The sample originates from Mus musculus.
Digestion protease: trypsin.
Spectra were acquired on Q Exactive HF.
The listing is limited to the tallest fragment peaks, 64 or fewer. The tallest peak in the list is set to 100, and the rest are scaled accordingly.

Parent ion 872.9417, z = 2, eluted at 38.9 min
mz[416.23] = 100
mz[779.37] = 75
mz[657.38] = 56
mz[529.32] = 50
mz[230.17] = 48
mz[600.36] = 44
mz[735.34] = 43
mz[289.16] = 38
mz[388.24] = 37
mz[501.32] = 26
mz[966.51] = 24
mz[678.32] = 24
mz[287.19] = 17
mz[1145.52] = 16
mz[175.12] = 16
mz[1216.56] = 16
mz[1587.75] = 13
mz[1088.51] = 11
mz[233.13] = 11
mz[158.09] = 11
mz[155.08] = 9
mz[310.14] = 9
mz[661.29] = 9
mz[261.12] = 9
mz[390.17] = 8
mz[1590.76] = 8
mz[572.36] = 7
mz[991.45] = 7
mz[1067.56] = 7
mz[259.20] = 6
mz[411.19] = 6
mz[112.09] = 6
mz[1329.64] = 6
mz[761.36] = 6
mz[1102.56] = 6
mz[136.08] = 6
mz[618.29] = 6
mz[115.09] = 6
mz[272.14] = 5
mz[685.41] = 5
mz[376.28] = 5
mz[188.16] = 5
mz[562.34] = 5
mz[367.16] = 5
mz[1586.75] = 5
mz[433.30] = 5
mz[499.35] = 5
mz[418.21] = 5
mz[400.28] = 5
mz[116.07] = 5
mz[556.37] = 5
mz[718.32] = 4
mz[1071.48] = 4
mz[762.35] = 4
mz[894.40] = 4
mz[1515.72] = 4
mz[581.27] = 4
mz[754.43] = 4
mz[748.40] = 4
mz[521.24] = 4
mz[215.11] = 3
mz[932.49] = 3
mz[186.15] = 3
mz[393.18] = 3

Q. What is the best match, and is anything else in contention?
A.
1) (tmt)-GEIAGPPDTPYEGGR - 99%

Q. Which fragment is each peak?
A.
* 175.12 = y1+
* 289.16 = y3+
* 418.21 = y4+
* 581.27 = y5+
* 678.32 = y6+
* 779.37 = y7+
* 894.40 = y8+
* 991.45 = y9+
* 1088.51 = y10+
* 1145.52 = y11+
* 1216.56 = y12+
* 1329.64 = y13+
* 287.19 = b1+
* 416.23 = b2+
* 529.32 = b3+
* 600.36 = b4+
* 657.38 = b5+
* 754.43 = b6+
* 966.51 = b8+
* 1067.56 = b9+
* 158.09 = y1-NH3+
* 215.11 = y2-NH3+
* 272.14 = y3-NH3+
* 661.29 = y6-NH3+
* 761.36 = y7-H2O+
* 762.35 = y7-NH3+
* 1071.48 = y10-NH3+
* 259.20 = a1+
* 388.24 = a2+
* 501.32 = a3+
* 572.36 = a4+
* 155.08 = internal GP
* 233.13 = internal PY-CO
* 261.12 = internal PY
* 310.14 = internal PPD
* 367.16 = internal GPPD
* 390.17 = internal PYE
* 411.19 = internal PPDT
* 112.09 = R-NH3 immonium
* 136.08 = Y immonium
* 230.17 = tag ion

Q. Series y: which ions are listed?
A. y1, y3, y4, y5, y6, y7, y8, y9, y10, y11, y12 and y13.

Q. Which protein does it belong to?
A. Ubiquitin-conjugating enzyme E2 K (Ube2k, P61087), residues 41 to 55.

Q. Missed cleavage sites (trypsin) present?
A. None.

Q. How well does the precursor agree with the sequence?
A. theoretical_mz=872.9388; error=+3.3 ppm.